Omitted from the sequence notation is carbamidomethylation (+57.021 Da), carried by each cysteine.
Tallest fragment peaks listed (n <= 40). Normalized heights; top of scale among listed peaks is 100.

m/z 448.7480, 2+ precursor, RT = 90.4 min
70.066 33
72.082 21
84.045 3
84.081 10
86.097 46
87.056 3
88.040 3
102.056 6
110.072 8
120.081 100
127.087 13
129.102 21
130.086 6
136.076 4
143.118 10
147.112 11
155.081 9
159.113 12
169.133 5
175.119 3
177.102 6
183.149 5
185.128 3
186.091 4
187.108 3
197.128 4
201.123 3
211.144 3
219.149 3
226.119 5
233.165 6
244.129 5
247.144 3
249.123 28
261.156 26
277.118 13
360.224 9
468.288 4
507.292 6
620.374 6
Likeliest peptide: FELFVNK (almost certain, 99%)
Formula: C44H65N9O11 | Calculated mass: 895.4804 Da | Precursor error: +1.2 ppm | Share of listed intensity explained: 69% | Neutral mass: 895.481 Da | Order not shown by the fragments: F1-E2
Interpreted peaks:
120.081  Imm-F
86.097  Imm-L/I
249.123  a2
261.156  y2
72.082  Imm-V
129.102  y1-H2O
277.118  b2
147.112  y1
84.081  Imm-K-NH3
360.224  y3
620.374  y5
507.292  y4
130.086  y1-NH3
102.056  Imm-E
244.129  y2-NH3
84.045  Imm-E-H2O
219.149  int(FV-CO)
87.056  Imm-N
247.144  int(FV)

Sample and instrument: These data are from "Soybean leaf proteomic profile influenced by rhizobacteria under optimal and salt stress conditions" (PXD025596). The sample was obtained from Glycine max. Experimental condition: material: leaf; setting: growth chamber, vermiculite; time: 28 days after planting. Digestion was done with trypsin. The instrument used was Q Exactive HF.